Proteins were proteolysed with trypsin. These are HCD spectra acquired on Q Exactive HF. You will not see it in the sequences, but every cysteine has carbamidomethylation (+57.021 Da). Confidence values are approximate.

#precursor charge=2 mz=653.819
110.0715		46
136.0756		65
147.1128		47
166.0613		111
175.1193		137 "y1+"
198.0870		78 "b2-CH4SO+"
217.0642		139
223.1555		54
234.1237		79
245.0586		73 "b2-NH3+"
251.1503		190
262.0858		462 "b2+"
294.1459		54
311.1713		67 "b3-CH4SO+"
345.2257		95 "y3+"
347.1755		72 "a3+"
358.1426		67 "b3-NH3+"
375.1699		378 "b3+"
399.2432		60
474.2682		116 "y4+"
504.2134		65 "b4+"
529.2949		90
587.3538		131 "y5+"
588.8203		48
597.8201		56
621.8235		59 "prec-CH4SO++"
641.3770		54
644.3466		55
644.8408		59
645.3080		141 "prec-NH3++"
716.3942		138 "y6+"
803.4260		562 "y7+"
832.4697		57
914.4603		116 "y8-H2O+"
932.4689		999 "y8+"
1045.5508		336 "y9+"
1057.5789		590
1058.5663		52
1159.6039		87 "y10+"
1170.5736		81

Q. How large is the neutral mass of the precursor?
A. 1305.623 Da, from (m/z − 1.00728) × 2.

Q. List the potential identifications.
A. M[+15.9949]NIESEIEAVR [99%]

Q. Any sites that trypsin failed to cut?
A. No missed cleavages.